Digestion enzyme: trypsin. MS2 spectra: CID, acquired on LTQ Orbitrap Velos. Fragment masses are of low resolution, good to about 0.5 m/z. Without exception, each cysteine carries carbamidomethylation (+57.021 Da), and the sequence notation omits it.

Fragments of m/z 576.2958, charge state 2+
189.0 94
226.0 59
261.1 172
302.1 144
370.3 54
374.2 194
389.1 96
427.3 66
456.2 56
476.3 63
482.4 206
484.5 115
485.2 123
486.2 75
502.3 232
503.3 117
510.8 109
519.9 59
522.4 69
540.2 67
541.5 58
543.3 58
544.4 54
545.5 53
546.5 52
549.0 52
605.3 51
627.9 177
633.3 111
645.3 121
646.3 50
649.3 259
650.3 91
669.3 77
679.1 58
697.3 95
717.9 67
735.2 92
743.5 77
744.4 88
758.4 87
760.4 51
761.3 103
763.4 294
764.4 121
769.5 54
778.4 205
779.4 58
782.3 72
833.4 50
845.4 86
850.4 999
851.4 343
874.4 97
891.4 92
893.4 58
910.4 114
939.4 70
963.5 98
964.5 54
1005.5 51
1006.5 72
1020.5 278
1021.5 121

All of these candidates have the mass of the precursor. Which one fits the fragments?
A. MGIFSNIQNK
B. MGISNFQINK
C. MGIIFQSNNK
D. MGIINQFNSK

B.

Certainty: 99%
Peak assignments: 261.1 is y2 +NK | 374.2 is y3 +I | 502.3 is y4 +Q | 649.3 is y5 +F | 763.4 is y6 +N | 850.4 is y7 +S | 963.5 is y8 +I | 482.4 is y8 2+ | 1020.5 is y9 +G | 510.8 is y9 2+ | 189.0 is b2 +MG | 302.1 is b3 +I | 389.1 is b4 +S | 650.3 is b6 +NF | 778.4 is b7 +Q | 891.4 is b8 +I | 1005.5 is b9 +N | 833.4 is y7-NH3 | 633.3 is b6-NH3 | 760.4 is b7-H2O | 761.3 is b7-NH3 | 874.4 is b8-NH3 | 485.2 is y4-NH3 or b5-H2O | 764.4 is y6 M+1 | 779.4 is b7 M+1 | 851.4 is y7 M+1 | 964.5 is y8 M+1 | 1021.5 is y9 M+1